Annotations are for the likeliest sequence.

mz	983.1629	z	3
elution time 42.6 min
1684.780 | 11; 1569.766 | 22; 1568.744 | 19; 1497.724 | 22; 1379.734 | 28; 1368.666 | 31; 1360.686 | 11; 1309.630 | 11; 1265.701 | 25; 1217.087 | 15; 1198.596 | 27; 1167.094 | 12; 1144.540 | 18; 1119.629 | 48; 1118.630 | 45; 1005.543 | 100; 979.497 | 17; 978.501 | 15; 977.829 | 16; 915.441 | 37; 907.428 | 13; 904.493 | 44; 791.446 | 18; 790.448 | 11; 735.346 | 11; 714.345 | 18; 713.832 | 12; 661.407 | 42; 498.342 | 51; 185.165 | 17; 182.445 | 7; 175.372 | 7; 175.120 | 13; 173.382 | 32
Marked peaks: 175.120 y1 +R, 498.342 y4 +PLI, 661.407 y5 +Y, 790.448 y6 +E, 904.493 y7 +N, 1005.543 y8 +T, 1118.630 y9 +L, 1265.701 y10 +F, 1379.734 y11 +N, 978.501 b8, 1198.596 b10 +GY, 713.832 b13^2 +GNG, 1497.724 b14 +A, 1568.744 b15 +A, 915.441 b17^2 +NF, 185.165 a2, 979.497 b8 M+1, 1119.629 y9 M+1
Top candidate: VLSFDRPYGYGNGAANFLTNEYPLIR
Assignment confidence: 0.99
Molecular formula: C136H199N35O39
Calculated mass: 2946.4664 Da
Mass error: +0.1 ppm
Matched intensity: 69%
From protein: N,N-dimethylformamidase beta subunit-like C-terminal domain-containing protein (FEAC_25180, A0A0D8FRJ6)
Protein positions: 250-275
Organism: Ferrimicrobium acidiphilum

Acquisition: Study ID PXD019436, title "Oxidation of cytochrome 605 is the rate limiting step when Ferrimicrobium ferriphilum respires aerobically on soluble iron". Species of origin: Ferrimicrobium acidiphilum DSM 19497. The sample: strain: DSM 19497; material: cells. Peptides were generated by digestion with trypsin. Instrument = Orbitrap Fusion; fragmentation = HCD.